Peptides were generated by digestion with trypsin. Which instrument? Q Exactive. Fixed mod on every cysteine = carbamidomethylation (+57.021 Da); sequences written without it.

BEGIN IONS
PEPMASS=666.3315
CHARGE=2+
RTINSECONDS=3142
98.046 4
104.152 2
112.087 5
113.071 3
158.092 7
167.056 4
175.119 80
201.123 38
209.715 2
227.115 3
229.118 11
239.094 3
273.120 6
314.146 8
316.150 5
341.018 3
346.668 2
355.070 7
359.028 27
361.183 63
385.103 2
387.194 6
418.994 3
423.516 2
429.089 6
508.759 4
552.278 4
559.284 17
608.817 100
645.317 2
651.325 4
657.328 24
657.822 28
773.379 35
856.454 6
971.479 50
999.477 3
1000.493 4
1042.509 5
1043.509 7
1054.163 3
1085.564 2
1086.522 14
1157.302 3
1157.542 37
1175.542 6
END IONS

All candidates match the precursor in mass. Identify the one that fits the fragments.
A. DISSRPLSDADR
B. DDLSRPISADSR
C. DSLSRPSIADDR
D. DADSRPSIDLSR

The answer is A, DISSRPLSDADR. Matched b and y ions stand at 14 for A, 3 for B, 10 for C and 3 for D.

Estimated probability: 99%
Fragment assignments:
112.087 → Imm-R-NH3
158.092 → y1-NH3
175.119 → y1
201.123 → a2
229.118 → b2
273.120 → y2-NH3
316.150 → b3
361.183 → y3
387.194 → y7 2+
508.759 → y9 2+
552.278 → y10 2+
559.284 → b5
608.817 → y11 2+
657.328 → parent-H2O 2+
657.822 → parent-NH3 2+
773.379 → y7
856.454 → b8
971.479 → b9
999.477 → y9-NH3
1042.509 → b10
1086.522 → y10-NH3
1157.542 → b11